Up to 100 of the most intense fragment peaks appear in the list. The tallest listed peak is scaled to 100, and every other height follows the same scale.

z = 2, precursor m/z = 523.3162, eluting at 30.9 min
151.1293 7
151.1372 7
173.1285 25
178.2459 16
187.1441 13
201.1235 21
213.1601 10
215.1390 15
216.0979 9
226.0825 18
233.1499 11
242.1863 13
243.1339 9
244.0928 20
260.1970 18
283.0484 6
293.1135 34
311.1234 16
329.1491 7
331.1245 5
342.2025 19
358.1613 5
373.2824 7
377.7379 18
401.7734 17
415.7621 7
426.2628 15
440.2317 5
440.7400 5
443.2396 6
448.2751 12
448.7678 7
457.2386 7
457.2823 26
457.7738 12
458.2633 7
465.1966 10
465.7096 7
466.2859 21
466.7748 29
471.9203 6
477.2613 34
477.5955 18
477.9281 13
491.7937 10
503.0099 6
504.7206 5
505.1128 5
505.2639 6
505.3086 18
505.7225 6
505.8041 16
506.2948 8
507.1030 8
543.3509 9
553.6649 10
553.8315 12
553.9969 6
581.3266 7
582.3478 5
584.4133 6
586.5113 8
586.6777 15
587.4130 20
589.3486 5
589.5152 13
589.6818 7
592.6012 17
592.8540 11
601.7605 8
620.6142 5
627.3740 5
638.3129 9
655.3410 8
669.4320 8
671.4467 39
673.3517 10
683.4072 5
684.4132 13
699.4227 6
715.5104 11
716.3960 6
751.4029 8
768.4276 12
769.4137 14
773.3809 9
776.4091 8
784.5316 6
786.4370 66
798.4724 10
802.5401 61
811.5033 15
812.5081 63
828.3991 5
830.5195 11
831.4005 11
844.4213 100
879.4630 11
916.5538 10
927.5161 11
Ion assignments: 216.10 is a2, 226.08 is b2-H2O, 242.19 is y2-H2O, 244.09 is b2, 260.20 is y2, 331.12 is b3, 373.28 is y3, 401.77 is y7^2+, 448.77 is b8-H2O^2+, 457.77 is b8^2+, 587.41 is y5, 655.34 is b6-H2O, 673.35 is b6, 715.51 is y6, 768.43 is b7-H2O, 769.41 is b7-NH3, 784.53 is y7-H2O, 786.44 is b7, 802.54 is y7
Sequence: NESKTILKL
ID confidence: confident, 99%
Modified residues: none; Precursor mass error: -0.1 ppm; Explained intensity: 24%; Backbone bonds with an ion: 6 of 8; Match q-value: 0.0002; Residues whose order the peaks leave open: N1-E2, T5-I6

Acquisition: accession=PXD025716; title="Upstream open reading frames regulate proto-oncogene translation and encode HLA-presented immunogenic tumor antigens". Origin (species): Homo sapiens. Experimental condition: material: CD34-enriched hematopoietic progenitor cells from mobilized blood; clinical group: benign (no hematological malignancy); extract: HLA class I peptides (W6/32 immunoaffinity); method: nano-LC-MS/MS, Orbitrap Fusion Lumos, CID, positive. Note that the peptides were measured with no protease digestion. The method of fragmentation was CID.